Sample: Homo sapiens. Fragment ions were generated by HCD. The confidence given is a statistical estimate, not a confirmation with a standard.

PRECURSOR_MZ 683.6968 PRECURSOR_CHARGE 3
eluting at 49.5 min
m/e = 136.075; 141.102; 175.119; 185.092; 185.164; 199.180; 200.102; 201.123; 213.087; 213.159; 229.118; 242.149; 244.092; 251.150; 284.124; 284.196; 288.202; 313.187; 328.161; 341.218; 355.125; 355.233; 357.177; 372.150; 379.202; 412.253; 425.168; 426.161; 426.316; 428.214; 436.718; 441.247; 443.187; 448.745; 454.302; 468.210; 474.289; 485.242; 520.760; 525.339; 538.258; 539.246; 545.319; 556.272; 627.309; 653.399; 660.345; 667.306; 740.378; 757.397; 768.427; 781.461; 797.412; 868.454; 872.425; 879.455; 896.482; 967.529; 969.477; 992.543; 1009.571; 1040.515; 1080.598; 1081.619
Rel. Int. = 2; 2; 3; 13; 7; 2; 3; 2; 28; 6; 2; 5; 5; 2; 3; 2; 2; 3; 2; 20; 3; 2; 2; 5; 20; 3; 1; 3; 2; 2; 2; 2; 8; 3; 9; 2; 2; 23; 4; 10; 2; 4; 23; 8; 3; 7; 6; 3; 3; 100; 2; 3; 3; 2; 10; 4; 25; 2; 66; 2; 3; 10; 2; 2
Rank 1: VLQIAQQDLAPDPDAWLR (secure)
Mass error: -0.3 ppm
Bond coverage: 15 of 17
Source protein: Fanconi anemia group E protein (FANCE, Q9HB96)
Protein positions: 117-134
Protein's organism: Homo sapiens
Measured neutral mass: 2048.069 Da
Peaks accounted for:
m/z 175.119: y_1
m/z 185.092: internal-PD-28
m/z 185.164: a_2
m/z 200.102: internal-AQ
m/z 201.123: internal-DL-28
m/z 213.087: internal-PD
m/z 213.159: b_2
m/z 229.118: internal-DL
m/z 242.149: internal-LQ
m/z 244.092: internal-QD
m/z 284.124: internal-APD
m/z 288.202: y_2
m/z 313.187: internal-QIA
m/z 328.161: internal-AQQ
m/z 341.218: b_3
m/z 355.233: internal-LQI
m/z 357.177: internal-QDL
m/z 372.150: internal-QQD
m/z 379.202: y_6^2
m/z 425.168: internal-PDPD
m/z 428.214: internal-QDLA
m/z 436.718: y_7^2
m/z 441.247: internal-QIAQ
m/z 443.187: internal-AQQD
m/z 454.302: b_4
m/z 485.242: y_8^2
m/z 520.760: y_9^2
m/z 525.339: b_5
m/z 545.319: y_4
m/z 653.399: b_6
m/z 660.345: y_5
m/z 740.378: y_6-17
m/z 757.397: y_6
m/z 781.461: b_7
m/z 872.425: y_7
m/z 879.455: b_8-17
m/z 896.482: b_8
m/z 969.477: y_8
m/z 992.543: b_9-17
m/z 1009.571: b_9
m/z 1040.515: y_9
m/z 1080.598: b_10